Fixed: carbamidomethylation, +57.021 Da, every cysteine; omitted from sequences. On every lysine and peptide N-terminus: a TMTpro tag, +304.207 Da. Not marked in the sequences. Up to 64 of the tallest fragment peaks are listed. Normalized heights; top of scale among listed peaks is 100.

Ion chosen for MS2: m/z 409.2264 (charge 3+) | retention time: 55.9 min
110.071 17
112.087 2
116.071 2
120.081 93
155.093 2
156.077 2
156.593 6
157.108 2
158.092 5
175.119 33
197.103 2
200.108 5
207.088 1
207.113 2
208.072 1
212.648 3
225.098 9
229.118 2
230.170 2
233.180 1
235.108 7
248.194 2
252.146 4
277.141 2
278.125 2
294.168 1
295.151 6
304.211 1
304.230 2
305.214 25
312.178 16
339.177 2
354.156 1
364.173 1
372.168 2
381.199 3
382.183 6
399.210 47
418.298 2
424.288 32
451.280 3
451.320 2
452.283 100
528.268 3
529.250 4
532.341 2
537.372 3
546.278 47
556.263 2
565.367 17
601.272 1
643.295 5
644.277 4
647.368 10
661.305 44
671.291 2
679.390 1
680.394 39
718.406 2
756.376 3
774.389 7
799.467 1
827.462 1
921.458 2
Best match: FLDFSHR
Confidence in the match: firm, 99%
Mods: only the fixed ones
Calculated mass: 1224.6576 Da
Precursor mass error: -0.2 ppm
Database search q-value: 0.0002
Neutral mass: 1224.657 Da
Order taken from the database: none
Ions assigned: 110.071 (immonium H), 112.087 (immonium R-NH3), 120.081 (immonium F), 156.593 (y2^2), 157.108 (y1-H2O), 158.092 (y1-NH3), 175.119 (y1), 197.103 (internal SH-CO), 200.108 (y3^2), 207.088 (internal SH-H2O), 207.113 (internal FS-CO), 225.098 (internal SH), 229.118 (internal LD), 235.108 (internal FS), 294.168 (y2-H2O), 295.151 (y2-NH3), 305.214 (tag ion), 312.178 (y2), 354.156 (internal FSH-H2O), 372.168 (internal FSH), 381.199 (y3-H2O), 382.183 (y3-NH3), 399.210 (y3), 424.288 (a1), 452.283 (b1), 528.268 (y4-H2O), 529.250 (y4-NH3), 537.372 (a2), 546.278 (y4), 565.367 (b2), 643.295 (y5-H2O), 644.277 (y5-NH3), 661.305 (y5), 680.394 (b3), 756.376 (y6-H2O), 774.389 (y6), 799.467 (a4), 827.462 (b4)

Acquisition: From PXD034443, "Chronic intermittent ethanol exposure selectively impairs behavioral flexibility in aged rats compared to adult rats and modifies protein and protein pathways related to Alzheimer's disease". Sample origin: Rattus norvegicus. The sample: material: hippocampus; time: young adult (8 weeks old at start); tmt mix: ethanol gavage and water gavage rats; fraction: 13. Enzyme used for proteolysis: trypsin. The data come from Q Exactive HF.